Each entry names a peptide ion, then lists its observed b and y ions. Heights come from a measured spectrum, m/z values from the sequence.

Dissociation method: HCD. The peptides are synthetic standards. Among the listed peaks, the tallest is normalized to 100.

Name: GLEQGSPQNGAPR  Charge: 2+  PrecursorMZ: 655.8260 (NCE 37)
171.113	25	b2+
175.119	5	y1+
272.172	22	y2+
300.155	6	b3+
343.209	3	y3+
370.196	13	y7++
400.230	15	y4+
514.273	17	y5+
642.332	7	y6+
739.385	100	y7+
826.417	24	y8+
883.438	79	y9+
1011.497	25	y10+
1140.539	8	y11+

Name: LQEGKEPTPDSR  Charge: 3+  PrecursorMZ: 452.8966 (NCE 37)
175.119	8	y1+
237.619	8	y4++
242.150	10	b2+
262.151	100	y2+
336.669	1	y6++
371.193	2	b3+
377.178	9	y3+
474.231	36	y4+
575.278	6	y5+
672.331	59	y6+
685.352	2	b6+
801.374	11	y7+
986.490	2	y9+

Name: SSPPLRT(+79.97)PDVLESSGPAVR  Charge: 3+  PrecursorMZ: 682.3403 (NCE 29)
175.071	18	b2+
175.119	10	y1+
221.642	8	y4++
345.224	6	y3+
442.277	16	y4+
499.299	40	y5+
586.331	44	y6+
613.822	15	y12++
673.363	100	y7+
782.380	7	y14++
802.405	77	y8+
887.448	82	y16++
915.489	35	y9+
935.975	39	y17++
1014.558	13	y10+
1031.456	11	b9+
1130.524	15	b10+
1226.638	12	y12+

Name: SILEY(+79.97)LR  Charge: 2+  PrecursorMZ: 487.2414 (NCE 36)
175.119	19	y1+
201.123	21	b2+
288.203	5	y2+
314.207	1	b3+
387.183	2	y5++
531.233	29	y3+
660.275	44	y4+
773.359	100	y5+

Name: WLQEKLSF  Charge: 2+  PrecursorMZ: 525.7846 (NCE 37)
166.086	100	y1+
253.118	49	y2+
300.171	33	b2+
428.229	12	b3+
494.297	52	y4+
557.272	8	b4+
623.340	36	y5+
685.367	3	b5+
751.398	25	y6+
798.451	7	b6+
864.483	25	y7+
885.483	5	b7+

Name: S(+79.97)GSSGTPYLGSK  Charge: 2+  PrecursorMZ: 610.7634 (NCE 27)
147.113	12	y1+
225.027	9	b2+
234.145	7	y2+
291.166	36	y3+
312.059	19	b3+
404.250	21	y4+
567.314	5	y5+
664.366	100	y6+
765.414	25	y7+
822.436	56	y8+
909.468	75	y9+
996.500	5	y10+

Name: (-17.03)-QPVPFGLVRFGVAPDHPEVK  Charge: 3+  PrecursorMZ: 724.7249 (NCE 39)
147.113	24	y1+
209.092	25	b2+
246.181	45	y2+
308.160	2	b3+
375.224	9	y3+
405.213	5	b4+
411.211	10	y7++
446.730	3	y8++
472.277	100	y4+
552.282	5	b5+
591.327	25	b11++
609.336	30	y5+
724.362	14	y6+
725.894	5	y13++
782.420	2	b15++
810.946	39	y15++
821.415	21	y7+
884.481	26	y16++
892.452	11	y8+
933.007	13	y17++
977.557	3	b9+
1048.542	4	y10+
1181.647	9	b11+
1195.611	5	y11+
1280.715	3	b12+
1351.752	3	b13+